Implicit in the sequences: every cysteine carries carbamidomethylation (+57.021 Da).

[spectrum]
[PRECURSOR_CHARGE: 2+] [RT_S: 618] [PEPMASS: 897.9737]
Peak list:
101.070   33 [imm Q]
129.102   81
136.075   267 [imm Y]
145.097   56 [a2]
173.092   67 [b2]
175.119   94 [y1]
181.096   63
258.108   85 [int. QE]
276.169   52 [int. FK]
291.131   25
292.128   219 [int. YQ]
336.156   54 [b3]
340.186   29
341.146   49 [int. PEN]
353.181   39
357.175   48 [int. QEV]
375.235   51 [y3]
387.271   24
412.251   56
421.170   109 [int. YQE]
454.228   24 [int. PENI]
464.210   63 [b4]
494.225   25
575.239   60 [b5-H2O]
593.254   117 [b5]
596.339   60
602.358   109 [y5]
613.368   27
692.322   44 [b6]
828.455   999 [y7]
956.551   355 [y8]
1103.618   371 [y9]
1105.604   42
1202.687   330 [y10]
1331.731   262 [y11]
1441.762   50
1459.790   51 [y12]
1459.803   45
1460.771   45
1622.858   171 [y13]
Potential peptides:
  TAYQEVFKPENISLR [99%]
Mods: none
Precursor error: +0.9 ppm
Share of listed intensity explained: 87%
Observed mass: 1793.933 Da

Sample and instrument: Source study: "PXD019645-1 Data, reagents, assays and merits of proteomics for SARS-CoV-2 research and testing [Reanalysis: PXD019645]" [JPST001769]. Digestion was done with trypsin. Spectra from Orbitrap Fusion Lumos.